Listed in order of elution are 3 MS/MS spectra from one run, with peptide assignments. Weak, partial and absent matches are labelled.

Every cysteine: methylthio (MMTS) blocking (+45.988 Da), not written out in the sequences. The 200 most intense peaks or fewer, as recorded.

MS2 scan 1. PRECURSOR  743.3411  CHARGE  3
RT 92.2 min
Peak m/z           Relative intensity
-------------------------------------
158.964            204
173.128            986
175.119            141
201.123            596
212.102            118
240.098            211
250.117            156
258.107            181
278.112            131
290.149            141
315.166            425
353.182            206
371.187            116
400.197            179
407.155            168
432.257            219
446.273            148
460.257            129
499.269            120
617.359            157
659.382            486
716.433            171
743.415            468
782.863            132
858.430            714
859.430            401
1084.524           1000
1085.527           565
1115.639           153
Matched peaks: y(1) +R at 175.119 | y(3) +KE at 432.257 | y(7) at 858.430 | y(9) +PE at 1084.524 | b(2) +SL at 201.123 | b(3) +N at 315.166 | a(2) at 173.128 | internal NY-CO at 250.117 | internal NY at 278.112 | internal NEY at 407.155 | y(7) isotope at 859.430 | y(9) isotope at 1085.527
Candidate peptides:
1. SLNYINEYM[+15.9949]PEPDVDKER - very likely
Mods: oxidation on M9; Formula: C96H146N24O35S; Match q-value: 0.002; Order not fixed by the main ion series: S1-L2, Y4-M9, P10-E11, P12-D15, K16-E17

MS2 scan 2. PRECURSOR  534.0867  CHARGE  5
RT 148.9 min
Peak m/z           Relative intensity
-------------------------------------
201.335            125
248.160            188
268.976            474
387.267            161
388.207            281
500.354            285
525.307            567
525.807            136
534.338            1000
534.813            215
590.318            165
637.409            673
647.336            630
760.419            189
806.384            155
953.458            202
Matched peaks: y(2) +TK at 248.160 | y(5) +VQD at 590.318 | y(6) +G at 647.336 | y(7) +L at 760.419 | b(3) +IHH at 388.207
Candidate peptides:
1. IHHPAPTSIFNHLEQLALGVQDTK - toss-up

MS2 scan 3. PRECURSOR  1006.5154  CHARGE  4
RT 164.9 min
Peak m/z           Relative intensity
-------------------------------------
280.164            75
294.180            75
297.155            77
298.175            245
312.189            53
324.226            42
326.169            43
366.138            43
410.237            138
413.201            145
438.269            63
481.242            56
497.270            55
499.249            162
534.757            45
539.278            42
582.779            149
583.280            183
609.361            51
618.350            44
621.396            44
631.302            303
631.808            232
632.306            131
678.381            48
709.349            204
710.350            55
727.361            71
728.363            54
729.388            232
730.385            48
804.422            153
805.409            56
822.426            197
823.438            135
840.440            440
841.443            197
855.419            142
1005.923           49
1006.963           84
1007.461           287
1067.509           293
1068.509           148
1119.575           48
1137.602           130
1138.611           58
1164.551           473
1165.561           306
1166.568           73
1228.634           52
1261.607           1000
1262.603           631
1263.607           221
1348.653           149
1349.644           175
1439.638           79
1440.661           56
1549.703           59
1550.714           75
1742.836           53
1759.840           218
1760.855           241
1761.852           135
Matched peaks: y(7) at 855.419 | y(9) +PD at 1067.509 | y(10) +P at 1164.551 | y(10) 2+ at 582.779 | y(11) +P at 1261.607 | y(11) 2+ at 631.302 | y(12) +S at 1348.653 | y(14) +SN at 1549.703 | y(16) +PL at 1759.840 | b(7) at 727.361 | b(8) +L at 840.440 | b(11) +PLS at 1137.602 | y(16)-NH3 at 1742.836 | b(3)-H2O at 326.169 | b(4)-H2O at 413.201 | b(7)-H2O at 709.349 | b(8)-H2O at 822.426 | internal PLS-H2O at 280.164 | internal PIT-H2O at 294.180 | internal PQA at 297.155 | internal PLS at 298.175 | internal PIT at 312.189 | internal LPL at 324.226 | internal PQAL at 410.237 | internal PILN at 438.269 | internal PLSNS at 499.249 | internal PLSPIT at 609.361 | internal PILNYQ at 729.388 | y(10) 2+ isotope at 583.280 | y(11) 2+ isotope at 631.808 | y(11) 2+ 2nd isotope at 632.306 | b(7)-H2O isotope at 710.350 | b(7) isotope at 728.363 | internal PILNYQ isotope at 730.385 | b(8) isotope at 841.443 | y(9) isotope at 1068.509 | b(11) isotope at 1138.611 | y(10) isotope at 1165.561 | y(10) 2nd isotope at 1166.568 | y(11) isotope at 1262.603 | y(11) 2nd isotope at 1263.607 | y(14) isotope at 1550.714 | y(16) isotope at 1760.855 | y(16) 2nd isotope at 1761.852
Candidate peptides:
1. ELTSPQALPLSPITSPILNYQPLSNSPPPDFDFDLAK - very likely
Mods: none; Formula: C185H284N42O58; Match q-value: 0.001; Order not fixed by the main ion series: E1-A7, P9-S11, P12-Q21, P22-L23, S24-N25, P29-D30, F31-K37

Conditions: Derived from Saccharomyces cerevisiae. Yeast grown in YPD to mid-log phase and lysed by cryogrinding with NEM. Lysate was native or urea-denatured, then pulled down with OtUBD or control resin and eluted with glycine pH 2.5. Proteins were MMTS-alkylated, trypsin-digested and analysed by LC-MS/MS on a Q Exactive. Conditions of this sample: material: whole cell lysate, affinity pulldown eluate; medium: YPD; time: mid-exponential phase. Enzyme used for proteolysis: trypsin. Mass spectrometer: Q Exactive.